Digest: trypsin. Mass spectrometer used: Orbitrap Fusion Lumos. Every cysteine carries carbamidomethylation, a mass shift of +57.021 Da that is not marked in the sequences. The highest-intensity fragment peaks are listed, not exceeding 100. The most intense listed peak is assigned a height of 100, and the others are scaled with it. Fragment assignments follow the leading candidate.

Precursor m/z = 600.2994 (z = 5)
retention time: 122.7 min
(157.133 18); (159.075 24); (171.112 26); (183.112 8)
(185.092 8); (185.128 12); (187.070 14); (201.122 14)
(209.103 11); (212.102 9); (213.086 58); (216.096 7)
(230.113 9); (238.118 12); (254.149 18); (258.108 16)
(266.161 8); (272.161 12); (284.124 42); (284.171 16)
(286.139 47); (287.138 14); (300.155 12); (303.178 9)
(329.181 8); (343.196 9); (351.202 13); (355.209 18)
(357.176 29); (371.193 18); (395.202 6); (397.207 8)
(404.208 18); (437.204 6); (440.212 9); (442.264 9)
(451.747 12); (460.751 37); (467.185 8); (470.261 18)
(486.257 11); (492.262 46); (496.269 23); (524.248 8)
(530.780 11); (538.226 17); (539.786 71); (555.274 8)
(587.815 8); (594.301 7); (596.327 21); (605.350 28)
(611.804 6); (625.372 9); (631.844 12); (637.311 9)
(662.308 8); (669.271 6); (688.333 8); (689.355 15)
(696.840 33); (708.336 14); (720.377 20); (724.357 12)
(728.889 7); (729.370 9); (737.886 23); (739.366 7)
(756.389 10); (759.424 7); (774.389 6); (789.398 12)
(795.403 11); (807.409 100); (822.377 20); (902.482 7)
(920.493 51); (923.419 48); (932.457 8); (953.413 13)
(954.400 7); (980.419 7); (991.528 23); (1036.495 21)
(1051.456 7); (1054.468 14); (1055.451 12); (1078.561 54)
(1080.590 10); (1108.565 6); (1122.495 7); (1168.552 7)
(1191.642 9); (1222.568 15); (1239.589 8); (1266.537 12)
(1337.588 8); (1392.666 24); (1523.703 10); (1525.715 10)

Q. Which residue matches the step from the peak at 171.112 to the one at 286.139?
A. Gap 115.027: aspartate (D), residue mass 115.027.

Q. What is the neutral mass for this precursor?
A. Take the m/z, subtract 1.00728, multiply what remains by 5, and you get 2996.461 Da.

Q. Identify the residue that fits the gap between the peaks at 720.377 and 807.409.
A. The difference is 87.032, which corresponds to serine (S), residue mass 87.032.

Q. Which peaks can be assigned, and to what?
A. 807.409 = y7, 539.786 = y10++, 213.086 = internal-PN[Deamidated], 1078.561 = y10, 920.493 = y8, 286.139 = b3, 492.262 = y4, 284.124 = internal-PN[Deamidated]A, 460.751 = y8++, 696.840 = b14++, 357.176 = b4, 605.350 = y5, 171.112 = b2, 159.075 = internal-SA, 1392.666 = b14, 991.528 = y9, 496.269 = y9++, 737.886 = y14++, 1036.495 = y19++, 596.327 = y11++, 720.377 = y6, 404.208 = y7++, 157.133 = internal-AL-CO, 371.193 = internal-ADAL, 254.149 = internal-ALS-H2O, 470.261 = b5, 355.209 = y3, 284.171 = y2, 258.108 = internal-ADA, 689.355 = y13++, 201.122 = internal-LS, 187.070 = internal-AD, 185.128 = internal-AL, 789.398 = y7-H2O, 631.844 = y12++, 272.161 = internal-ALS, 300.155 = internal-DAL, 451.747 = y8-H2O++, 209.103 = internal-AH, 530.780 = y10-H2O++, 1523.703 = b15, 756.389 = b8, 343.196 = internal-ALSA, 442.264 = a5, 729.370 = y14-NH3++, 1191.642 = y11, 303.178 = y5++, 467.185 = internal-HVDD, 266.161 = y2-H2O, 587.815 = y11-NH3++, 185.092 = internal-PN[Deamidated]-CO, 555.274 = internal-PN[Deamidated]ALSA, 329.181 = a4, 397.207 = internal-PN[Deamidated]AL, 688.333 = b14-NH3++, 183.112 = internal-LS-H2O, 902.482 = y8-H2O, 739.366 = b8-NH3, 216.096 = internal-TN, 395.202 = y7-H2O++

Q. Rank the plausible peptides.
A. VADALTNAVAHVDDMPN[Deamidated]ALSALSDLHAHK (prob. 0.98)

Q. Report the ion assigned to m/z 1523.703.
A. At m/z 1523.703 the ion is b15, which denotes the first 15 residues (VADALTNAVAHVDDM), charge 1+.

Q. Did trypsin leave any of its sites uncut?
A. None present.